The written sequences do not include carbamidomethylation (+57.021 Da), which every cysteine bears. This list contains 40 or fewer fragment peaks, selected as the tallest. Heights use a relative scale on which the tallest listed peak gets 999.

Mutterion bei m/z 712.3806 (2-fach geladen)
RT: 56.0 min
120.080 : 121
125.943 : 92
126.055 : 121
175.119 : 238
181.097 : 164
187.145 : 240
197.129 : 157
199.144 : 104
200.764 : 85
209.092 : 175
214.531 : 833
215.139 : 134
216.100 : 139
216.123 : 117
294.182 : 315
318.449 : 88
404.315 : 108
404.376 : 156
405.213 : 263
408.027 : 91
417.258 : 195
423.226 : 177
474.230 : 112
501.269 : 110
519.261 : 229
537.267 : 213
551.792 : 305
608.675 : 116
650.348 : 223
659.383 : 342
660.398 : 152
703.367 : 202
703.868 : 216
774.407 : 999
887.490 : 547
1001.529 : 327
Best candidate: [Gln->pyro-Glu]-QPLTNIDEINKR
Conf.: near certain
PTMs: cyclisation to pyroglutamate on the N-terminus | Bonds covered: 8 of 11 | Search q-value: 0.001 | Protein: DNA mismatch repair protein MSH2 (MSH2, P25847) | Location: 360-371 | Neutral mass: 1422.747 Da | Residues the ladder does not order: Q1-P2, E8-I9, N10-K11
Assignments:
  774.407 y6
  887.490 y7
  659.383 y5
  1001.529 y8
  294.182 a3
  551.792 y9(2+)
  405.213 b4-18
  187.145 LT-28 internal
  175.119 y1
  519.261 b5-18
  650.348 b6
  703.868 p-17(2+)
  537.267 b5
  703.367 p-18(2+)
  417.258 y3
  423.226 b4
  209.092 b2
  181.097 a2
  197.129 LT-18 internal
  216.100 TN internal
  215.139 LT internal
  501.269 y8(2+)

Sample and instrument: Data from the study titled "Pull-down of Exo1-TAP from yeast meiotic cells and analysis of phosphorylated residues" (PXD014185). The material is from Saccharomyces cerevisiae. Sample conditions: strain: VBD2070; material: meiotic cells; genotype: ndt80 deletion, Exo1-TAP, inducible CDC5; treatment: CDC5 induction; time: 8 h 15 min in meiosis (1 h 15 min after CDC5 induction); medium: sporulation medium; extract: Exo1-TAP pull-down, excised gel band. Enzymatic digestion was performed using trypsin. For these measurements the instrument was Q Exactive HF-X and fragmentation was done by HCD.